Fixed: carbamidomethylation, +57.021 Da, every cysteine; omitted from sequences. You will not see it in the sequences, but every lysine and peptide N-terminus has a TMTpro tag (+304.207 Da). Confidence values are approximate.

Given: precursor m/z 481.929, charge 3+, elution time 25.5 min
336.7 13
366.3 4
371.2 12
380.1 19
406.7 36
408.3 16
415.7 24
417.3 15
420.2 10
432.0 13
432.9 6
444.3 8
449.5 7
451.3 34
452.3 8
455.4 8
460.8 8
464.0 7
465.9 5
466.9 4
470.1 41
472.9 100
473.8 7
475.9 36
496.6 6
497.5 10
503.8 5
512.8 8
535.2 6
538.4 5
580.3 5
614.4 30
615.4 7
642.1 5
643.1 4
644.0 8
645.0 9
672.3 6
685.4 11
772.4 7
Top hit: N(+0.98)DHSAYK (99%)
Modified residues: deamidation on N1 | Molecular formula: C51[13C]14H100N12[15N]4O20 | Calculated monoisotopic mass: 1442.7651 Da | Matched intensity: 47% | Backbone bonds with an ion: 6 of 6 | Measured neutral mass: 1442.765 Da
Peak identities:
336.7 13 none
366.3 4 none
371.2 12 b4-H2O++
380.1 19 b4++
406.7 36 b5-H2O++
408.3 16 none
415.7 24 b5++
417.3 15 none
420.2 10 b1+
432.0 13 none
432.9 6 none
444.3 8 none
449.5 7 none
451.3 34 y1+
452.3 8 y1+ isotope
455.4 8 y5++
460.8 8 none
464.0 7 none
465.9 5 none
466.9 4 none
470.1 41 none
472.9 100 none
473.8 7 none
475.9 36 precursor-H2O+++
496.6 6 none
497.5 10 b6++
503.8 5 none
512.8 8 y6++
535.2 6 b2+
538.4 5 none
580.3 5 none
614.4 30 y2+
615.4 7 y2+ isotope
642.1 5 none
643.1 4 none
644.0 8 none
645.0 9 none
672.3 6 b3+
685.4 11 y3+
772.4 7 y4+

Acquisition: Origin (species): Homo sapiens. Sample details: material: retina (macular punch inferior to fovea); mixed in multiplex: post-mortem interval 12 h and 18 h, 7 donors; fraction: high pH fraction 20% acetonitrile. Proteolytic enzyme: trypsin. MS2 spectra: CID, acquired on Orbitrap Eclipse. Expect fragment mass errors of up to 0.5 m/z.